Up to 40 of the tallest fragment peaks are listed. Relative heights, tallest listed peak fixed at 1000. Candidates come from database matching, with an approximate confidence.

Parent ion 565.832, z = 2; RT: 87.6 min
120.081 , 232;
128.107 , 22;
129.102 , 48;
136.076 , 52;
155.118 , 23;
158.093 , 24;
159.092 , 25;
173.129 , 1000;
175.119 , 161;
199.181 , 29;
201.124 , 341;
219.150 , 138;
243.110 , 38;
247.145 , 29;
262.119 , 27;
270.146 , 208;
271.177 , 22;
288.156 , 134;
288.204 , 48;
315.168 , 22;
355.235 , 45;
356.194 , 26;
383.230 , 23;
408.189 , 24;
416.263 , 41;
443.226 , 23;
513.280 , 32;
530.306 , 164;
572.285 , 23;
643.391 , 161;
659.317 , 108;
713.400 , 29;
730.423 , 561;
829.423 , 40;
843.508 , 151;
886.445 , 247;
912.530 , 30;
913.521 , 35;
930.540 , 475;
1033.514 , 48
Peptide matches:
#1 SLSLSLNQLR (very high)
PTMs: none
Calculated monoisotopic mass: 1129.6455 Da
Matched intensity: 76%
Bonds covered: 8 of 9
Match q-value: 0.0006
Protein match: tRNA modification GTPase MnmE (mnmE, Q8RHA2)
Neutral mass: 1129.649 Da
Explained peaks: y1-NH3 (158.093) | a2 (173.129) | y1 (175.119) | b2 (201.124) | int NQ (243.110) | b3-H2O (270.146) | y2-NH3 (271.177) | b3 (288.156) | y2 (288.204) | int SLN (315.168) | int LNQ (356.194) | b4-H2O (383.230) | y3 (416.263) | int SLNQ (443.226) | y4-NH3 (513.280) | y4 (530.306) | y5 (643.391) | y6-NH3 (713.400) | y6 (730.423) | y7 (843.508) | y8-H2O (912.530) | y8-NH3 (913.521) | y8 (930.540)
Another precursor seems to contribute: VFGGISFYSR, charge 2, m/z 566.79; its peaks: b2 (247.145) | y4 (572.285) | y5 (659.317) | y7 (829.423) | y8 (886.445) | y9 (1033.514)

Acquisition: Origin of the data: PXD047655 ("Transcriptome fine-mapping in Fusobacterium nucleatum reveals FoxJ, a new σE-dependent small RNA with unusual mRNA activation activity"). organism=Fusobacterium nucleatum subsp. nucleatum ATCC 23726. Conditions of this sample: strain: ATCC 23726; material: cells; genome: NZ_CP028109.1. Digestion protease: trypsin. The instrument in this experiment was Orbitrap Fusion; ions were fragmented by HCD.